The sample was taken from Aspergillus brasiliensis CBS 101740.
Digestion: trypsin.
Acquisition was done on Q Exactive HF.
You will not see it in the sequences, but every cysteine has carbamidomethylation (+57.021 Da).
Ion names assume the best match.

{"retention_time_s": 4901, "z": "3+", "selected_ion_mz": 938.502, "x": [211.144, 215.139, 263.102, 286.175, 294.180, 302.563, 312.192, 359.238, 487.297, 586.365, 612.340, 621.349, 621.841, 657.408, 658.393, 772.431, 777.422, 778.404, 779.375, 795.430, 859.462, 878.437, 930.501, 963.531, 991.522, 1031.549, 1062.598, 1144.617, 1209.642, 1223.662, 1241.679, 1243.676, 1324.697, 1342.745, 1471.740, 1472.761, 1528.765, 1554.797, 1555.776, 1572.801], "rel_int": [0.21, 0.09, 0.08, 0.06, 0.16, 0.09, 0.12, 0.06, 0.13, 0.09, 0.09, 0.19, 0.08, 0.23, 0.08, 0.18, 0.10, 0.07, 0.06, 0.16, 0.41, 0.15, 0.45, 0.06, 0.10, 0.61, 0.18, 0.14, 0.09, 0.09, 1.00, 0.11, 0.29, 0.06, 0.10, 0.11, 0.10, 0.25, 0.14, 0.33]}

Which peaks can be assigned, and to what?
- 1241.679: y12
- 1031.549: y10
- 930.501: y9
- 859.462: y8
- 1572.801: b15
- 1324.697: b13
- 1554.797: b15-H2O
- 657.408: y6
- 211.144: internal-PL
- 621.349: y12 2+
- 1062.598: b11
- 772.431: y7
- 795.430: b8
- 294.180: internal-TPL-H2O
- 1144.617: y11
- 487.297: y4
- 312.192: internal-TPL
- 1472.761: y14-NH3
- 1471.740: b14
- 777.422: b8-H2O
- 612.340: y12-H2O 2+
- 1223.662: y12-H2O
- 215.139: internal-LT
- 1209.642: b12
- 586.365: y5
- 263.102: internal-FD
- 963.531: b10
- 286.175: b3
- 1342.745: y13
- 359.238: y3

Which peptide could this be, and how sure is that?
ALTSALTHPAVFDFTPLTASDAVQALR, confident, 99%

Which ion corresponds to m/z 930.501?
It is y9 at m/z 930.501: the last 9 residues (ASDAVQALR), charge 1+.

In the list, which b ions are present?
b3, b8, b10, b11, b12, b13, b14 and b15.